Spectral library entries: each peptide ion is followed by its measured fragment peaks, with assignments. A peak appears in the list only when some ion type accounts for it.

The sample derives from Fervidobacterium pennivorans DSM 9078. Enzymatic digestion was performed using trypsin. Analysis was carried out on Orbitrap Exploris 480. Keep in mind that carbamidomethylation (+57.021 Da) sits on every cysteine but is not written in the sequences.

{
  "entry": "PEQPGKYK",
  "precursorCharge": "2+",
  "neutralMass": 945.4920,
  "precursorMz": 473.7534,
  "mz_values": [129.102, 130.086, 136.075, 147.113, 199.108, 227.103, 283.176, 292.165, 310.177, 352.193, 355.161, 438.268, 446.238, 465.243, 495.293, 592.343, 703.378, 720.402, 831.444, 849.442],
  "intensity_values": [94, 22, 16, 35, 80, 90, 43, 7, 21, 6, 46, 9, 23, 10, 10, 100, 52, 9, 12, 32],
  "annotation": ["y1-H2O", "y1-NH3", "immonium Y", "y1", "a2", "b2", "int. PGK", "y2-H2O", "y2", "y6-NH3^2", "b3", "y3", "int. PGKY", "precursor-NH3^2", "y4", "y5", "y6-NH3", "y6", "y7-H2O", "y7"]
}
Confidence in the match: 0.99

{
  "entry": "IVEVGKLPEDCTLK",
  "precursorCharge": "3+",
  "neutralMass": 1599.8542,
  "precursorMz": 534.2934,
  "mz_values": [129.102, 130.086, 133.043, 147.113, 185.164, 213.160, 431.702, 744.384, 765.343, 862.395, 975.476, 1160.593],
  "intensity_values": [100, 30, 9, 50, 71, 24, 8, 7, 8, 77, 21, 10],
  "annotation": ["y1-H2O", "y1-NH3", "immonium C(cam)", "y1", "a2", "b2", "y7^2", "y13^2", "y6", "y7", "y8", "y10"]
}
Confidence in the match: 0.99

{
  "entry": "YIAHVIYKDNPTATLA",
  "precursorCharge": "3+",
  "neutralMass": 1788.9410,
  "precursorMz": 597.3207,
  "mz_values": [136.076, 171.113, 185.128, 187.144, 199.107, 203.139, 209.103, 215.139, 237.134, 249.159, 252.134, 270.144, 277.155, 308.171, 421.256, 457.254, 485.249, 556.324, 584.318, 609.322, 697.402, 699.368, 699.865, 735.377, 743.886, 785.407, 794.410, 860.464, 1103.577, 1217.637],
  "intensity_values": [100, 27, 39, 36, 21, 68, 42, 26, 17, 97, 18, 11, 35, 27, 15, 32, 56, 28, 87, 29, 66, 15, 16, 10, 12, 27, 11, 41, 12, 21],
  "annotation": ["immonium Y", "int. PT-CO", "y2-H2O", "int. TL-CO", "int. PT", "y2", "int. AH", "int. TL", "int. HV", "a2", "int. PTA-H2O", "int. PTA", "b2", "int. AHV", "int. IAHV", "a4", "b4", "a5", "b5", "b10^2", "b6", "b12-H2O^2", "b12-H2O^2 iso1", "b13-NH3^2", "b13^2", "b14-H2O^2", "b14^2", "b7", "b9", "b10"]
}
Confidence in the match: 0.99

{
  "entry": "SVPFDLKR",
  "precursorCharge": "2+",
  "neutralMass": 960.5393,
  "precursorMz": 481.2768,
  "mz_values": [120.080, 159.112, 175.119, 187.108, 360.154, 388.226, 416.298, 531.325, 678.393, 775.445],
  "intensity_values": [21, 79, 49, 31, 9, 100, 11, 31, 36, 75],
  "annotation": ["immonium F", "a2", "y1", "b2", "int. PFD", "y6^2", "y3", "y4", "y5", "y6"]
}
Confidence in the match: 0.98

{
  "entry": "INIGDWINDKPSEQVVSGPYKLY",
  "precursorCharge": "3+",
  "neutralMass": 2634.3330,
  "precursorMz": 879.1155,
  "mz_values": [136.076, 159.092, 200.139, 211.107, 228.134, 341.218, 359.133, 389.217, 423.261, 446.237, 472.218, 682.320, 699.350, 740.396, 827.428, 912.458, 926.496, 1025.563, 1062.049, 1148.075, 1204.610, 1261.639, 1466.753],
  "intensity_values": [11, 14, 23, 13, 100, 7, 9, 11, 8, 8, 6, 5, 6, 11, 21, 9, 14, 6, 6, 16, 10, 5, 26],
  "annotation": ["immonium Y", "immonium W", "a2", "b2-NH3", "b2", "b3", "int. GDW", "int. PYK", "y3", "int. GPYK", "int. IGDW", "b6-NH3", "b6", "y6", "y7", "y16^2", "y8", "y9", "y18^2", "y20^2", "y21^2", "y22^2", "y13"]
}
Confidence in the match: 0.99